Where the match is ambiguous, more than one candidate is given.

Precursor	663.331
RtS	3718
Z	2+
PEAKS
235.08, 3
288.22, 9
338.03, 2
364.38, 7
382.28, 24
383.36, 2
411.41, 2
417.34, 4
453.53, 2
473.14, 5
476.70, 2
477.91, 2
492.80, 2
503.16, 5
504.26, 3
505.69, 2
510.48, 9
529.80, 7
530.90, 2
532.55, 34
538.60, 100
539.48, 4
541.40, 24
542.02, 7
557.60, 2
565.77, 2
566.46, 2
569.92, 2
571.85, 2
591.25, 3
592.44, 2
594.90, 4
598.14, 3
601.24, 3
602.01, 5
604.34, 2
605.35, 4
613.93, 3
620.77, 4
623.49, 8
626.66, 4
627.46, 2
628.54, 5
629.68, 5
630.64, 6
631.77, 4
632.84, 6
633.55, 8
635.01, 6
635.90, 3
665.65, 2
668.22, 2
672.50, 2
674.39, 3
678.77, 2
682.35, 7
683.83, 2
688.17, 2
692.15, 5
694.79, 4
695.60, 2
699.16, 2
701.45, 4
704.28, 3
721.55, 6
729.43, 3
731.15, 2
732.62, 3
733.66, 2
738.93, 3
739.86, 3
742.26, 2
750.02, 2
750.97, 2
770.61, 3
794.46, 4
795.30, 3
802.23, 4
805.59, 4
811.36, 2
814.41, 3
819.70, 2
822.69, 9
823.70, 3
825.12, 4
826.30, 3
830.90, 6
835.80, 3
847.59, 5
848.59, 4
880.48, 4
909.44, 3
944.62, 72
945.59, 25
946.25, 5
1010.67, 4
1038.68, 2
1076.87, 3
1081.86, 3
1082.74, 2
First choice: MIHPDVTDELR, very strong
Formula: C56H92N16O19S
Calculated mass: 1324.6445 Da
Bond coverage: 8 of 10
Order not fixed by the main ion series: M1-I2, L10-R11
Annotated peaks:
m/z 288.22: y2
m/z 417.34: y3
m/z 532.55: y4
m/z 633.55: y5
m/z 732.62: y6
m/z 847.59: y7
m/z 944.62: y8
m/z 541.40: y9^2+
m/z 382.28: b3
m/z 794.46: b7
m/z 1038.68: b9
m/z 364.38: b3-H2O
m/z 383.36: b3 13C
m/z 795.30: b7 13C
m/z 945.59: y8 13C

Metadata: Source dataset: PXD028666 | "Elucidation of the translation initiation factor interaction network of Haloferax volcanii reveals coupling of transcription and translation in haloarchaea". The analysed material came from Haloferax volcanii. Nickel-chelating Sepharose affinity eluates dialyzed, trypsin digested, C18 desalted; nanoLC on 50 cm C18 column, Orbitrap Velos Pro, data-dependent CID or HCD MS/MS; Proteome Discoverer SEQUEST search. The sample: material: cytoplasmic extract, nickel affinity eluate; extract: His6-tag co-affinity isolation, tryptic digest. Proteins were proteolysed with trypsin. How were the spectra acquired? On LTQ Orbitrap Velos, using CID. Fragments were measured at unit resolution, so match them within 0.5 m/z.